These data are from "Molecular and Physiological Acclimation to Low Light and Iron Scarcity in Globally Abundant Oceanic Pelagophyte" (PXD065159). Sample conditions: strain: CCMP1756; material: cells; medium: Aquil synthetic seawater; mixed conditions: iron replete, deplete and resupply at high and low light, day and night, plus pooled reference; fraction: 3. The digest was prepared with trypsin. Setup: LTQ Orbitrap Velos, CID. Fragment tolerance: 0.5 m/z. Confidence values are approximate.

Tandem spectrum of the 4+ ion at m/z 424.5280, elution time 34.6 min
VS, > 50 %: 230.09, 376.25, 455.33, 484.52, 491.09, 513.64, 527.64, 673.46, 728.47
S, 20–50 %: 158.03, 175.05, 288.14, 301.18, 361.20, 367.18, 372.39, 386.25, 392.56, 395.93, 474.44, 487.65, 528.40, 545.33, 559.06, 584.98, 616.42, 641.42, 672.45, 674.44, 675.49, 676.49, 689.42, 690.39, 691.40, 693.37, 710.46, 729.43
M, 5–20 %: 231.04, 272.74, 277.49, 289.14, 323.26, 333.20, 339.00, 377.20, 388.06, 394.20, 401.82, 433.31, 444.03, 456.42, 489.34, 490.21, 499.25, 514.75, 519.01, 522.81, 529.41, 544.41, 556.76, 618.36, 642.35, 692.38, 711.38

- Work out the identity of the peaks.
  376.25	y1
484.52	y4^2
584.98	y6^2
301.18	b1
728.47	b5
433.31	b6^2
386.25	a2
641.42	b4 or y7^2
377.20	y1 iso1
729.43	b5 iso1

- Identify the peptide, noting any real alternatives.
  [TMT6plex]-ALINSHPK[TMT6plex]K[TMT6plex]
Reliability: almost certain, 99%